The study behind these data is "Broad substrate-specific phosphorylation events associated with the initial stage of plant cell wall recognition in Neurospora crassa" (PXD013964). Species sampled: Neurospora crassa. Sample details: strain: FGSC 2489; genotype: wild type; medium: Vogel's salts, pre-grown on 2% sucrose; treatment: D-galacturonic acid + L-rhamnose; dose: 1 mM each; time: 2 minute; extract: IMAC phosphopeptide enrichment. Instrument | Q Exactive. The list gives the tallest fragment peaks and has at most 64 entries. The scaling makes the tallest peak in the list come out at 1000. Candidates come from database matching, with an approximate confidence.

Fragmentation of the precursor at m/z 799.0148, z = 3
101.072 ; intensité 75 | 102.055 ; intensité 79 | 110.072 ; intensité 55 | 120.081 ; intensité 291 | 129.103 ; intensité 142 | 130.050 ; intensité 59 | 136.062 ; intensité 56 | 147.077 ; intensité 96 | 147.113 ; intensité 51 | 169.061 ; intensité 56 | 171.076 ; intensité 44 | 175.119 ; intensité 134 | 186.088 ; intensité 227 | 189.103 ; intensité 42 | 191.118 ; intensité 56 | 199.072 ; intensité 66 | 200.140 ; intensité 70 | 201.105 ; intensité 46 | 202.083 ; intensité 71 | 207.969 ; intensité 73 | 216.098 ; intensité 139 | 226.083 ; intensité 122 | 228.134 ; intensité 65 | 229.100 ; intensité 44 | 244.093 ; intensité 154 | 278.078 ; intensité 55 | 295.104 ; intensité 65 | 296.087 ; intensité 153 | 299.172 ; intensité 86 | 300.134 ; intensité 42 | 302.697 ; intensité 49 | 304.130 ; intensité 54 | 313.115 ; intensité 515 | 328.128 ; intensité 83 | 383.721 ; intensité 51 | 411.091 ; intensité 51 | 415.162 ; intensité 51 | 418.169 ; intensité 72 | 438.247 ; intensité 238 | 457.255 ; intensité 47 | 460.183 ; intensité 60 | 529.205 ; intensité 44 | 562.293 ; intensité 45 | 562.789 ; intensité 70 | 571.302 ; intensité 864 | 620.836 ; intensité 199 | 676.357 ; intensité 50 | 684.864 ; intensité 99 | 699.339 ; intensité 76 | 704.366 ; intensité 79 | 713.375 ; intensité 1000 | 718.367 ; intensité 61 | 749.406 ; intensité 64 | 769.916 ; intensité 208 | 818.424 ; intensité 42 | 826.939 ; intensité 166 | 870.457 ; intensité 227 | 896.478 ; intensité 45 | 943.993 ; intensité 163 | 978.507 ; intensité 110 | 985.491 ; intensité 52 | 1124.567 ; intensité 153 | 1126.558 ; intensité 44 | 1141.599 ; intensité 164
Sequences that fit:
#1 NES[+79.9663]FSNIGQVPMFATRPPS[+79.9663]R, probability 90%
#2 NES[+79.9663]FSNIGQVPMFAT[+79.9663]RPPSR, probability 10%
The doubt is over which residue is modified.
Modified residues: phosphorylation on S3 and phosphorylation on S19; Molecular formula: C97H153N29O36P2S; Precursor error: -0.1 ppm; Share of listed intensity explained: 72%
Fragment ions for the leading candidate:
101.072 ; intensité 75 imm. Q | 102.055 ; intensité 79 imm. E | 110.072 ; intensité 55 ? | 120.081 ; intensité 291 imm. F | 129.103 ; intensité 142 ? | 130.050 ; intensité 59 ? | 136.062 ; intensité 56 ? | 147.077 ; intensité 96 ? | 147.113 ; intensité 51 ? | 169.061 ; intensité 56 ? | 171.076 ; intensité 44 ? | 175.119 ; intensité 134 y1+ | 186.088 ; intensité 227 int(GQ) | 189.103 ; intensité 42 ? | 191.118 ; intensité 56 ? | 199.072 ; intensité 66 ? | 200.140 ; intensité 70 int(NI-CO) | 201.105 ; intensité 46 int(PM-CO) | 202.083 ; intensité 71 int(SN) | 207.969 ; intensité 73 ? | 216.098 ; intensité 139 a2+ | 226.083 ; intensité 122 b2-H2O+ | 228.134 ; intensité 65 int(NI) | 229.100 ; intensité 44 int(PM) | 244.093 ; intensité 154 b2+ | 278.078 ; intensité 55 ? | 295.104 ; intensité 65 ? | 296.087 ; intensité 153 ? | 299.172 ; intensité 86 int(IGQ) | 300.134 ; intensité 42 ? | 302.697 ; intensité 49 ? | 304.130 ; intensité 54 ? | 313.115 ; intensité 515 b3-H3PO4+ | 328.128 ; intensité 83 ? | 383.721 ; intensité 51 y7-H3PO4++ | 411.091 ; intensité 51 b3+ | 415.162 ; intensité 51 ? | 418.169 ; intensité 72 ? | 438.247 ; intensité 238 y4-H3PO4+ | 457.255 ; intensité 47 y8-H3PO4++ | 460.183 ; intensité 60 b4-H3PO4+ | 529.205 ; intensité 44 ? | 562.293 ; intensité 45 ? | 562.789 ; intensité 70 ? | 571.302 ; intensité 864 y10-H3PO4++ | 620.836 ; intensité 199 y11-H3PO4++ | 676.357 ; intensité 50 ? | 684.864 ; intensité 99 y12-H3PO4++ | 699.339 ; intensité 76 ? | 704.366 ; intensité 79 ? | 713.375 ; intensité 1000 y13-H3PO4++ | 718.367 ; intensité 61 ? | 749.406 ; intensité 64 ? | 769.916 ; intensité 208 y14-H3PO4++ | 818.424 ; intensité 42 ? | 826.939 ; intensité 166 y15-H3PO4++ | 870.457 ; intensité 227 y16-H3PO4++ | 896.478 ; intensité 45 ? | 943.993 ; intensité 163 y17-H3PO4++ | 978.507 ; intensité 110 b18-H3PO4++ | 985.491 ; intensité 52 ? | 1124.567 ; intensité 153 ? | 1126.558 ; intensité 44 ? | 1141.599 ; intensité 164 y10-H3PO4+